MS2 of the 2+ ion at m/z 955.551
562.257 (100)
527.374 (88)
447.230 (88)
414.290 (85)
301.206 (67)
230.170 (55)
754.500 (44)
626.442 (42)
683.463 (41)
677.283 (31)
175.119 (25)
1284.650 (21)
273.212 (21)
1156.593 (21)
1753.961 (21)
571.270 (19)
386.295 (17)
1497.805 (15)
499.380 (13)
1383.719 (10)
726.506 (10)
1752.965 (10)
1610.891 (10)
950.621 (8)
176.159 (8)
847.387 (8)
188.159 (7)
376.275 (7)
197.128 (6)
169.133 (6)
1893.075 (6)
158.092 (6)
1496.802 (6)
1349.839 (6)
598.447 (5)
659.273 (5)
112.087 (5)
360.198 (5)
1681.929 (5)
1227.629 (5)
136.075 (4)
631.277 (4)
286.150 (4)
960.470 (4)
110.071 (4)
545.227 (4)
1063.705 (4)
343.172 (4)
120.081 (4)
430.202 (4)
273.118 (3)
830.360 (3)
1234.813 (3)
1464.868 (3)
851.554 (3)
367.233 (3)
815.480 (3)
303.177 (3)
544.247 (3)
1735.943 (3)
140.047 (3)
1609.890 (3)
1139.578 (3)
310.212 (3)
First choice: [TMT6plex]-ALLVGAPVIGLN[Deamidated]DSGGAR, almost certain
Modified residues: a TMT 6/10/11-plex tag on the N-terminus and deamidation on N12
Cleavages seen: 15 of 17
Neutral mass: 1909.087 Da
Order taken from the database: G10-L11, G16-A17
Matched peaks: immonium R-17 at 112.087, y1-17 at 158.092, int(PV-28) at 169.133, y1 at 175.119, int(PV) at 197.128, intact tag at 230.170, int(SGGA) at 273.118, a1 at 273.212, y3-17 at 286.150, b1 at 301.206, y3 at 303.177, int(PVI) at 310.212, y4-17 at 343.172, y4 at 360.198, int(PVIG) at 367.233, a2 at 386.295, b2 at 414.290, y5-17 at 430.202, y5 at 447.230, a3 at 499.380, b3 at 527.374, y6-18 at 544.247, y6-17 at 545.227, y6 at 562.257, a4 at 598.447, b4 at 626.442, y7-18 at 659.273, y7 at 677.283, b5 at 683.463, a6 at 726.506, b6 at 754.500, y9-17 at 830.360, y9 at 847.387, b7 at 851.554, b8 at 950.621, y10 at 960.470, b9 at 1063.705, y12 at 1156.593, y13 at 1227.629, y14 at 1284.650, y15 at 1383.719, y16 at 1496.802, y17 at 1609.890

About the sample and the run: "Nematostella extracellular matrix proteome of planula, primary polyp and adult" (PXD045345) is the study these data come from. The sample material stems from Nematostella vectensis. Conditions of this sample: material: decellularized mesoglea (extracellular matrix). Enzyme: trypsin. For these measurements the instrument was Q Exactive.